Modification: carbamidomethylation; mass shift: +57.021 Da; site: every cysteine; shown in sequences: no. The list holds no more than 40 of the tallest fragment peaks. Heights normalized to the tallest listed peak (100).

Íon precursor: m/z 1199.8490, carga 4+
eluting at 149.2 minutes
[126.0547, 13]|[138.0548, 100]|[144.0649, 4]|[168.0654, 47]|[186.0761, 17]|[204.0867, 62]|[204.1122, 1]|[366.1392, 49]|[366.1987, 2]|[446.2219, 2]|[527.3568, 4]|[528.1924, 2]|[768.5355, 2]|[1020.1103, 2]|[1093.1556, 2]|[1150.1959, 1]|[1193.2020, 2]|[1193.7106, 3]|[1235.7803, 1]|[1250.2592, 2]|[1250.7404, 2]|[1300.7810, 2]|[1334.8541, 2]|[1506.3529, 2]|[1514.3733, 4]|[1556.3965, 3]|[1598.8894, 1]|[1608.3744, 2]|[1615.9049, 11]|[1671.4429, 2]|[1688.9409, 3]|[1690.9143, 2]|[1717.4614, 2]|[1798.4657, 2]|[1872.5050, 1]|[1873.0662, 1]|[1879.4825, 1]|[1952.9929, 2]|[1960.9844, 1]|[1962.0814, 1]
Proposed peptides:
* VSN[Glycan:HexNAc4Hex5Fuc1]QTLSLFFTVLQDVPVRDLKPAIVK | 90%
PTMs: an N-glycan of composition HexNAc4Hex5Fuc1 on N3; Calculated monoisotopic mass: 4795.3564 Da; Mass error: +2.2 ppm; Measured neutral mass: 4795.367 Da
Labelled peaks:
[126.0547, 13] unknown|[138.0548, 100] HexNAc fragment oxonium|[144.0649, 4] HexNAc fragment oxonium|[168.0654, 47] HexNAc-2H2O oxonium|[186.0761, 17] HexNAc-H2O oxonium|[204.0867, 62] HexNAc oxonium|[204.1122, 1] unknown|[366.1392, 49] HexHexNAc oxonium|[366.1987, 2] unknown|[446.2219, 2] unknown|[527.3568, 4] y5|[528.1924, 2] Hex2HexNAc oxonium|[768.5355, 2] y7|[1020.1103, 2] unknown|[1093.1556, 2] unknown|[1150.1959, 1] unknown|[1193.2020, 2] y21 2+|[1193.7106, 3] y21 2+ iso1|[1235.7803, 1] y11|[1250.2592, 2] unknown|[1250.7404, 2] unknown|[1300.7810, 2] unknown|[1334.8541, 2] y12|[1506.3529, 2] unknown|[1514.3733, 4] Y0 2+|[1556.3965, 3] unknown|[1598.8894, 1] unknown|[1608.3744, 2] unknown|[1615.9049, 11] Y1 2+|[1671.4429, 2] unknown|[1688.9409, 3] Y1+Fuc 2+|[1690.9143, 2] unknown|[1717.4614, 2] Y2 2+|[1798.4657, 2] Y3 2+|[1872.5050, 1] unknown|[1873.0662, 1] unknown|[1879.4825, 1] unknown|[1952.9929, 2] unknown|[1960.9844, 1] unknown|[1962.0814, 1] unknown

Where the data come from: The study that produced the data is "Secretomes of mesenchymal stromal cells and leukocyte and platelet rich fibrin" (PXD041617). Material from Homo sapiens was analysed. Recorded for this sample: material: L-PRF conditioned medium; extract: conditioned medium, 3 kDa ultrafiltration. Proteolysis: trypsin. Mass spectrometer LTQ Orbitrap Elite, fragmentation HCD.